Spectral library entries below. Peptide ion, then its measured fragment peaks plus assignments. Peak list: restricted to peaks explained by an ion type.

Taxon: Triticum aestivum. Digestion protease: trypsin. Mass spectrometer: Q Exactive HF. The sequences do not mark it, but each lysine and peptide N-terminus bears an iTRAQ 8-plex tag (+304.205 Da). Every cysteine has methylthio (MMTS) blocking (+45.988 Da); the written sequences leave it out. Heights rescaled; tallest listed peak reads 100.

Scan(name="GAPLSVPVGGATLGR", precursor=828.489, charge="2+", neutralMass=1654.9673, peak_list=[
    (169.133, 5, "internal-VP-CO"),
    (175.119, 12, "y1"),
    (197.128, 4, "internal-VP"),
    (232.140, 4, "y2"),
    (305.209, 5, "intact tag"),
    (311.171, 4, "internal-PVGG"),
    (328.199, 4, "y3-NH3"),
    (345.223, 4, "y3"),
    (362.231, 62, "b1"),
    (382.205, 7, "internal-PVGGA"),
    (405.273, 39, "a2"),
    (433.268, 71, "b2"),
    (631.352, 6, "y7"),
    (643.402, 7, "b4"),
    (712.424, 9, "b5-H2O"),
    (730.436, 12, "b5"),
    (810.449, 14, "y9-NH3"),
    (811.494, 5, "b6-H2O"),
    (926.542, 11, "y10"),
    (1013.569, 17, "y11"),
    (1223.707, 100, "y13"),
    (1276.740, 4, "y14-H2O"),
    (1294.751, 12, "y14")
])
Est. probability: 0.99